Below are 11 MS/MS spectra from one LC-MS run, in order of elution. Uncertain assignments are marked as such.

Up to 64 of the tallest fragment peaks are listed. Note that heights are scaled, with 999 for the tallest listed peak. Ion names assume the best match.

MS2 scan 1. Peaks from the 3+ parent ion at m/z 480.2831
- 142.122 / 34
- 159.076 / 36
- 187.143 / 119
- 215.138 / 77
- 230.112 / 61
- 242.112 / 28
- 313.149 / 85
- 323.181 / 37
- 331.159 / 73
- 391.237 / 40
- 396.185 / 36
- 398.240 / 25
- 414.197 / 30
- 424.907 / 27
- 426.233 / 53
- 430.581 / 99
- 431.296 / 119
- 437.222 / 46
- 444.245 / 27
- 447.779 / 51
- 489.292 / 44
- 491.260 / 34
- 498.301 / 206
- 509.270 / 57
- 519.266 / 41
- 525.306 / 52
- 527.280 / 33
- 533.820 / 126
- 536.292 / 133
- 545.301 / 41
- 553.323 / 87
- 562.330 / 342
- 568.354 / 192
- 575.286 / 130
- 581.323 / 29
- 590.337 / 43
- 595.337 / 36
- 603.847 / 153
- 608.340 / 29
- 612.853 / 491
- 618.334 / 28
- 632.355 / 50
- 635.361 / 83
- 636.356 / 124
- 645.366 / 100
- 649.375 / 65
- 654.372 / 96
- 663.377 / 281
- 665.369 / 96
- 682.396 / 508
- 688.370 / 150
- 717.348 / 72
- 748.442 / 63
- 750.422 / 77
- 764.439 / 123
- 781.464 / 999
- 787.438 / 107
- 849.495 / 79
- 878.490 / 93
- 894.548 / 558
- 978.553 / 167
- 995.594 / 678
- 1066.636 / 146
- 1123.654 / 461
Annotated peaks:
mz,ion
431.296,y_3
568.354,y_4
682.396,y_5
781.464,y_6
391.237,y_6^2
894.548,y_7
447.779,y_7^2
995.594,y_8
498.301,y_8^2
1066.636,y_9
533.820,y_9^2
1123.654,y_10
562.330,y_10^2
612.853,y_11^2
663.377,y_12^2
215.138,b_2
444.245,b_5
665.369,y_5-NH3
764.439,y_6-NH3
489.292,y_8-H2O^2
525.306,y_9-NH3^2
553.323,y_10-H2O^2
603.847,y_11-H2O^2
654.372,y_12-H2O^2
426.233,b_5-H2O
527.280,b_6-H2O
187.143,a_2
159.076,int(TG)
230.112,int(TGA)
323.181,int(HK(+57.02))
331.159,int(TTGA)
437.222,int(NHK(+57.02))
536.292,int(VNHK(+57.02))
Rank 1: ITTGATIVNHK(+57.02)VK
How sure: 65%
Other contenders: ITTGATIVNHKVK(+57.02) (confidence 5%); another sequence or form (confidence 30%)
Same sequence; the site is what is uncertain.

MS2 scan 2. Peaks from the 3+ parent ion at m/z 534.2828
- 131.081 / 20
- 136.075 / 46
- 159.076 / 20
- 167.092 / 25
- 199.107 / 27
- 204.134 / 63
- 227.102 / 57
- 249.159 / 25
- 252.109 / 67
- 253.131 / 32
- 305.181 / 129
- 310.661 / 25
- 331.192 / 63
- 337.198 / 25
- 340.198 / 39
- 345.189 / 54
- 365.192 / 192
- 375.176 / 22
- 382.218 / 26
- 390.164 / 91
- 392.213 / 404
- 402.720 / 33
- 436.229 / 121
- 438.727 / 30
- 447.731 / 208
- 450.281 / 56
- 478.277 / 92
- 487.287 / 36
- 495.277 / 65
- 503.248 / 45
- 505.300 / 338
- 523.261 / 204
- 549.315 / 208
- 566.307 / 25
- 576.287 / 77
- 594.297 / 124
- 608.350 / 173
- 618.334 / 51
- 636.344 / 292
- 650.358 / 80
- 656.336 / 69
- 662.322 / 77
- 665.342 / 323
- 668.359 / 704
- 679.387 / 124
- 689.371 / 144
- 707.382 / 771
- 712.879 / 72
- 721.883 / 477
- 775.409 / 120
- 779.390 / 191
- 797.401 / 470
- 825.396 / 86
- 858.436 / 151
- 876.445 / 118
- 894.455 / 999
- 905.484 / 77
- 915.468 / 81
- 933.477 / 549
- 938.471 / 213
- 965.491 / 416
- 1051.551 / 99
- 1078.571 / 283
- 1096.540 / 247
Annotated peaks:
mz,ion
204.134,y_2
305.181,y_3
392.213,y_4
505.300,y_5
668.359,y_6
797.401,y_7
894.455,y_8
447.731,y_8^2
965.491,y_9
1078.571,y_10
665.342,y_12^2
721.883,y_13^2
159.076,b_2
523.261,b_5
636.344,b_6
707.382,b_7
402.720,b_8^2
933.477,b_9
1096.540,b_10
487.287,y_5-H2O
779.390,y_7-H2O
876.445,y_8-H2O
438.727,y_8-H2O^2
656.336,y_12-H2O^2
712.879,y_13-H2O^2
253.131,b_5-H2O^2
618.334,b_6-H2O
689.371,b_7-H2O
345.189,b_7-H2O^2
915.468,b_9-H2O
131.081,a_2
608.350,a_6
679.387,a_7
905.484,a_9
199.107,int(PE-CO)
227.102,int(PE)
252.109,int(GH(+57.02))
365.192,int(IGH(+57.02))
390.164,int(PEY)
436.229,int(GH(+57.02)IA)
478.277,int(IGH(+57.02)I)
503.248,int(PEYL)
136.075,immonium Y
Rank 1: GTIGH(+57.02)IAPEYLSTGK
How sure: 75%
Other contenders: another sequence or form (confidence 25%)

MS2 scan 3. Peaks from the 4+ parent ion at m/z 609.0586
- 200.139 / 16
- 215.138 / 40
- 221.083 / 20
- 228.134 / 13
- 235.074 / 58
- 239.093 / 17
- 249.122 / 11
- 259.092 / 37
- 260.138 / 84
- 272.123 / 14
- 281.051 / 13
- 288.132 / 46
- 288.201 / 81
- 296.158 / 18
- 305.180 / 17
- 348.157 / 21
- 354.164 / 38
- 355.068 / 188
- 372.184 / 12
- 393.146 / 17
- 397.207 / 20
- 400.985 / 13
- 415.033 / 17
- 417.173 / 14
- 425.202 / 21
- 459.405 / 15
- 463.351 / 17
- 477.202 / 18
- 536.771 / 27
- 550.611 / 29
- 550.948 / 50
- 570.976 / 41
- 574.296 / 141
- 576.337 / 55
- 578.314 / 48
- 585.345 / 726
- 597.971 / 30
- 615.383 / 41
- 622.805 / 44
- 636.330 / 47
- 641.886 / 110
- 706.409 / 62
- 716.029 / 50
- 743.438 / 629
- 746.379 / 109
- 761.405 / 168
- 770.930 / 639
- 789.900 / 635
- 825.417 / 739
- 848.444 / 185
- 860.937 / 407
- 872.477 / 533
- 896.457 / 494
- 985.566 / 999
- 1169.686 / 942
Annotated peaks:
mz,ion
305.180,y_3
789.900,y_15^2
825.417,y_16^2
550.611,y_16^3
860.937,y_17^2
574.296,y_17^3
896.457,y_18^2
597.971,y_18^3
272.123,b_3
746.379,b_15^2
200.139,y_2-H2O
550.948,y_16^3 13C
Rank 1: GDVQELAAASAK(+57.02)GHVQEHAATSAK
How sure: 15%
Other contenders: GDVQELAAASAKGHVQEH(+57.02)AATSAK (confidence 10%); GDVQELAAASAKGH(+57.02)VQEHAATSAK (confidence 10%); another sequence or form (confidence 65%)
Same sequence; the site is what is uncertain.

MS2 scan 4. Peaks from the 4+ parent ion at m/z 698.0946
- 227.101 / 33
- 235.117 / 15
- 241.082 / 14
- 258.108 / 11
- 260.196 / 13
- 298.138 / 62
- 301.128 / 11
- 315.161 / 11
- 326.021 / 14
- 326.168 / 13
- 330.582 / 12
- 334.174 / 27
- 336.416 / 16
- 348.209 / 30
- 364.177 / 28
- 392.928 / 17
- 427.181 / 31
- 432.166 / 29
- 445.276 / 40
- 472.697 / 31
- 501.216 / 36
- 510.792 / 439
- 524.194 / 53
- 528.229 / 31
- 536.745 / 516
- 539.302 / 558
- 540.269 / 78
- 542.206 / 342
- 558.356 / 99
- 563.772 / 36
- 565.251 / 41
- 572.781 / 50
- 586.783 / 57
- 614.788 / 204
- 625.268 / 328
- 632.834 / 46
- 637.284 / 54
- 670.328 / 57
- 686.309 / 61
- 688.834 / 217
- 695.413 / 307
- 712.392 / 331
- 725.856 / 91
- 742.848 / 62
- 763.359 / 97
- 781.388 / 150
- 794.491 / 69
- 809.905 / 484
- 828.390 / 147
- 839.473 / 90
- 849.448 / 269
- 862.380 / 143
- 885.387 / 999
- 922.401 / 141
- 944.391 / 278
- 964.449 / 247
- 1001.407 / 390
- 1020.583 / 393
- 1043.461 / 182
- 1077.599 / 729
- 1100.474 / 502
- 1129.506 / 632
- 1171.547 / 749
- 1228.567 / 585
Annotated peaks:
mz,ion
260.196,y_2
445.276,y_4
558.356,y_5
695.413,y_6
348.209,y_6^2
794.491,y_7
1020.583,y_9
510.792,y_9^2
632.834,y_11^2
781.388,y_14^2
809.905,y_15^2
540.269,y_15^3
1171.547,b_9
1228.567,b_10
614.788,b_10^2
763.359,b_13^2
885.387,b_15^2
688.834,y_12-NH3^2
227.101,int(PE)
298.138,int(PAE)
326.168,int(PEV)
427.181,int(PAEE)
542.206,int(PAEED)
625.268,int(PQDHF)
Rank 1: RKPQDHFFDGPAEEDPEVHLGQLK
How sure: 40%
Other contenders: another sequence or form (confidence 60%)

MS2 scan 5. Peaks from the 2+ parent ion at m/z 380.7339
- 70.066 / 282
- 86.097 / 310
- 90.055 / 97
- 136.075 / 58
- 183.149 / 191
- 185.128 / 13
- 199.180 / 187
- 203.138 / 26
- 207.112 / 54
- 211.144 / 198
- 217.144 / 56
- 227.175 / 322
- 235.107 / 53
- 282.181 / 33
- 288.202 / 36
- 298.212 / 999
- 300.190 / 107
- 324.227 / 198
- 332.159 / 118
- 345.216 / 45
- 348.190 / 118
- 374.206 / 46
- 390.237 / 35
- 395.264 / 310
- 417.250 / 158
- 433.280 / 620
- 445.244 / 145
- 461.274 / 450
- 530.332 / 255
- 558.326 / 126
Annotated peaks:
mz,ion
90.055,y_1
203.138,y_2
300.190,y_3
227.175,b_2
298.212,b_3
461.274,b_4
558.326,b_5
185.128,y_2-H2O
282.181,y_3-H2O
445.244,y_4-H2O
199.180,a_2
433.280,a_4
530.332,a_5
183.149,int(PI-CO)
207.112,int(AY-CO)
211.144,int(PI)
235.107,int(AY)
332.159,int(AYP)
348.190,int(IAY)
374.206,int(YPI)
70.066,immonium P
86.097,immonium L/I
136.075,immonium Y
Rank 1: LIAYPIA
How sure: 98%

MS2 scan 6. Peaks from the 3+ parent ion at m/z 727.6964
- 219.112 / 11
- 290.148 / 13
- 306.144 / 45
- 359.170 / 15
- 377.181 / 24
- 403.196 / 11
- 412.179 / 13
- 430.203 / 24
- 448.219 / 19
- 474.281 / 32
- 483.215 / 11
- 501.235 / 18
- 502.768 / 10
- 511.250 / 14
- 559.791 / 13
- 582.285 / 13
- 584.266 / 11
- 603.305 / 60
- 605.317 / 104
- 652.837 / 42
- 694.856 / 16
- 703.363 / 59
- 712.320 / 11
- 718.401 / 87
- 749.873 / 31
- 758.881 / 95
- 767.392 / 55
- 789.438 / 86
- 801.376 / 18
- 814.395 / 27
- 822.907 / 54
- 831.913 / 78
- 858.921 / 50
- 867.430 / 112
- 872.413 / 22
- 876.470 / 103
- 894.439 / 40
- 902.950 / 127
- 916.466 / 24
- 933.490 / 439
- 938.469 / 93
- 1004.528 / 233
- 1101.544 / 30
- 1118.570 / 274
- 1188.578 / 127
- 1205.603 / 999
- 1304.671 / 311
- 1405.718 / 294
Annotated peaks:
mz,ion
474.281,y_3
605.317,y_4
718.401,y_5
789.438,y_6
876.470,y_7
933.490,y_8
1004.528,y_9
502.768,y_9^2
1118.570,y_10
559.791,y_10^2
1205.603,y_11
603.305,y_11^2
1304.671,y_12
652.837,y_12^2
1405.718,y_13
703.363,y_13^2
767.392,y_14^2
831.913,y_15^2
867.430,y_16^2
902.950,y_17^2
938.469,y_18^2
306.144,b_3
377.181,b_4
448.219,b_5
916.466,y_8-NH3
1101.544,y_10-NH3
1188.578,y_11-NH3
694.856,y_13-NH3^2
758.881,y_14-NH3^2
822.907,y_15-H2O^2
858.921,y_16-NH3^2
894.439,y_17-NH3^2
359.170,b_4-H2O
430.203,b_5-H2O
219.112,int(AF)
290.148,int(AFA)
Rank 1: SAFAAAEQTVSNAGSAIMK(+57.02)NR
How sure: 70%
Other contenders: another sequence or form (confidence 30%)

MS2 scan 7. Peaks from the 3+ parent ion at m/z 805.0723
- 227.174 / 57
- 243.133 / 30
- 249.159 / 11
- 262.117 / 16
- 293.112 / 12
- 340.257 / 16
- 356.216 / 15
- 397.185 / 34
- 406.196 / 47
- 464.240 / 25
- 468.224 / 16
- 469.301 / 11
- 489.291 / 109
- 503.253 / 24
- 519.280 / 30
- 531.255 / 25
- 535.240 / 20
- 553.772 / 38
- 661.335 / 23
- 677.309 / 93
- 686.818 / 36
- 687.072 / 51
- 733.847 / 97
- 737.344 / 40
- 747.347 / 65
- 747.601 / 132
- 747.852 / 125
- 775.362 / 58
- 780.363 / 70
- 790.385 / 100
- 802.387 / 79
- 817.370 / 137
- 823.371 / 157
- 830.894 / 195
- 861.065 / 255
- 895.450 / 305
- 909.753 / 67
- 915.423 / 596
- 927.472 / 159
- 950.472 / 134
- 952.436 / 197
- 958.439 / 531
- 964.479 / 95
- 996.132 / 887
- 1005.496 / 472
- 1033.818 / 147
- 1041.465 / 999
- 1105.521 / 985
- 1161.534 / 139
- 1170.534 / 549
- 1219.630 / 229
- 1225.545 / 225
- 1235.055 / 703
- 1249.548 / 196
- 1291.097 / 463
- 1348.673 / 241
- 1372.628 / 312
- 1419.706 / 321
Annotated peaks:
mz,ion
1005.496,y_8
503.253,y_8^2
553.772,y_9^2
1219.630,y_10
1348.673,y_11
1419.706,y_12
262.117,b_3
Rank 1: FGGYAQSGLLAEITPDK(+57.02)AFQDK
How sure: 25%
Other contenders: FGGYAQSGLLAEITPD(+57.02)KAFQDK (confidence 5%); FGGYAQSGLLAEITPDKAFQD(+57.02)K (confidence 5%); another sequence or form (confidence 65%)
Same sequence; the site is what is uncertain.

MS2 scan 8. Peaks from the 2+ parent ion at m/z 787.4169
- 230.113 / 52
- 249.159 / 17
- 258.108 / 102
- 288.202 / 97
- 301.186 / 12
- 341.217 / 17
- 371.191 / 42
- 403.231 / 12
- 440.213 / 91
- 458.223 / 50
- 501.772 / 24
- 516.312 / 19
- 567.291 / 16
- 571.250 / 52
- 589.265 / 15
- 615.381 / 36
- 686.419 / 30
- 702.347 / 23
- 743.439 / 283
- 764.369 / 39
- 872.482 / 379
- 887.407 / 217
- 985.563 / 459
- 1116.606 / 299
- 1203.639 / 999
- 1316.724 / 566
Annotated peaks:
mz,ion
288.202,y_2
403.231,y_3
516.312,y_4
615.381,y_5
686.419,y_6
743.439,y_7
872.482,y_8
985.563,y_9
1116.606,y_10
1203.639,y_11
1316.724,y_12
258.108,b_2
371.191,b_3
458.223,b_4
589.265,b_5
702.347,b_6
440.213,b_4-H2O
571.250,b_5-H2O
230.113,a_2
341.217,int(GAVL)
Rank 1: (+57.02)-AEISMLEGAVLDIR
How sure: 55%
Other contenders: AE(+57.02)ISMLEGAVLDIR (confidence 15%); another sequence or form (confidence 30%)
Same sequence; the site is what is uncertain.

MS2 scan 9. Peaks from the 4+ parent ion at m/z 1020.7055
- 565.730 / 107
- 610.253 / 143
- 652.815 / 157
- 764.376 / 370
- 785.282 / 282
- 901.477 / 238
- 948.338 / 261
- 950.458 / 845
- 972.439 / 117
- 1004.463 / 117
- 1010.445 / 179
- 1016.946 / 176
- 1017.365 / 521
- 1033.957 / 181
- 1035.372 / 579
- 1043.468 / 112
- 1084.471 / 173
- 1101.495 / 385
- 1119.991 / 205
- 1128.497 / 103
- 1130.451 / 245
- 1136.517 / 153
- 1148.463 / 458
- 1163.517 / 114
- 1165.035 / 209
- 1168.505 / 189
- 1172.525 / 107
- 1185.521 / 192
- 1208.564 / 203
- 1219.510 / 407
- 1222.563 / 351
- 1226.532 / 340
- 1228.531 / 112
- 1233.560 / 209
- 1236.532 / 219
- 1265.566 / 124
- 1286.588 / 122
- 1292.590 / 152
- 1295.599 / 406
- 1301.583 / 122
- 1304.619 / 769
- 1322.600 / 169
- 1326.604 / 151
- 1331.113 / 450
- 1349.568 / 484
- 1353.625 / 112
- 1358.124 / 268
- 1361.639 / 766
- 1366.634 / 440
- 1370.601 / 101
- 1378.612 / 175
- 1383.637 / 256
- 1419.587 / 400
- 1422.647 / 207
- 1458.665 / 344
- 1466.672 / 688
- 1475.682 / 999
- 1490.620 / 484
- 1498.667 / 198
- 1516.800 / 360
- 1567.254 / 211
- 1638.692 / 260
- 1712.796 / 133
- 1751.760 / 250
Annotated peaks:
mz,ion
764.376,y_7
950.458,y_8
1304.619,y_11
652.815,y_11^2
1361.639,y_12
1475.682,y_13
1165.035,y_21^2
1295.599,y_23^2
1331.113,y_24^2
1366.634,y_25^2
1466.672,y_27^2
785.282,b_7
948.338,b_8
1035.372,b_9
1148.463,b_10
1219.510,b_11
610.253,b_11^2
1419.587,b_13
1490.620,b_14
1004.463,y_9-NH3
1458.665,y_13-NH3
1286.588,y_23-H2O^2
1322.600,y_24-NH3^2
1358.124,y_25-NH3^2
1422.647,y_26-NH3^2
1017.365,b_9-H2O
1130.451,b_10-H2O
565.730,b_10-H2O^2
Rank 1: HMNADTDYSIAEAAFNKGETAMTINGPWAWSNIDTSK with a sodium ion in place of a proton (+21.982 Da); the site is not settled
How sure: 40%
Other contenders: another sequence or form (confidence 60%)

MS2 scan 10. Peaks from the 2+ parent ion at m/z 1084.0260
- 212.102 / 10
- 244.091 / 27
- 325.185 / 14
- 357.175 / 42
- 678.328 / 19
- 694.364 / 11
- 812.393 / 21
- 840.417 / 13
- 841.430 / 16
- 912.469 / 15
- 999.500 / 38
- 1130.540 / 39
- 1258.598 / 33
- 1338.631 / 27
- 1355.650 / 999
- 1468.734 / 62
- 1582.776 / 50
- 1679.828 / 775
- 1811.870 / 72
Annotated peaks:
mz,ion
694.364,y_5
841.430,y_6
912.469,y_7
999.500,y_8
1130.540,y_9
1258.598,y_10
1355.650,y_11
678.328,y_11^2
1468.734,y_12
1582.776,y_13
1679.828,y_14
840.417,y_14^2
244.091,b_2
357.175,b_3
812.393,b_7
1338.631,y_11-NH3
212.102,int(PN)
325.185,int(PNI)
Rank 1: (+57.02)-GEIMPNIPQMSAFWYAVR
How sure: 55%
Other contenders: GE(+57.02)IMPNIPQMSAFWYAVR (confidence 15%); another sequence or form (confidence 30%)
Same sequence; the site is what is uncertain.

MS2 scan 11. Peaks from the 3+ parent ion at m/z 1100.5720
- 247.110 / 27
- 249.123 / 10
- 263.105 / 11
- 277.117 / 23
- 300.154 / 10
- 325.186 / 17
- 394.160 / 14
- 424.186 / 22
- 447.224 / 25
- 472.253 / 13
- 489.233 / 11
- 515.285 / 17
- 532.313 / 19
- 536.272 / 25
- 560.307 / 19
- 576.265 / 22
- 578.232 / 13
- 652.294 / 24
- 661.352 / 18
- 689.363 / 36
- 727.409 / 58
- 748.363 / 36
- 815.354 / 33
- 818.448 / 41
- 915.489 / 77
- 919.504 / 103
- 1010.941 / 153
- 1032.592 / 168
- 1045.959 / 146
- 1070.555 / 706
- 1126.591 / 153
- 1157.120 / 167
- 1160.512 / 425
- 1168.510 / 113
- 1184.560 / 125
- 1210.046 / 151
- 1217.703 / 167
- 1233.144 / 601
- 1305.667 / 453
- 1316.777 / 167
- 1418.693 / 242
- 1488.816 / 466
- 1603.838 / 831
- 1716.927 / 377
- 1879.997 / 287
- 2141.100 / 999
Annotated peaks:
mz,ion
818.448,y_7
919.504,y_8
1032.592,y_9
1217.703,y_10
1316.777,y_11
1488.816,y_13
1603.838,y_14
1716.927,y_15
1879.997,y_16
1070.555,y_18^2
277.117,b_2
447.224,b_4
560.307,b_5
1305.667,b_22^2
249.123,a_2
532.313,a_5
300.154,int(ELG)
325.186,int(PNL)
424.186,int(PYY)
472.253,int(FPNL)
652.294,int(PYYID)
748.363,int(PNLPYY)
Rank 1: FELGLEFPNLPYYIDGDVK(+57.02)LTQSMAIIR
How sure: 90%

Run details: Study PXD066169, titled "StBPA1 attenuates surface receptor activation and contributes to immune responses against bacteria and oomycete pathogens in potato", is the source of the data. Organism of origin: Solanum tuberosum. Proteolysis: trypsin. Measurements were performed with Q Exactive as the instrument.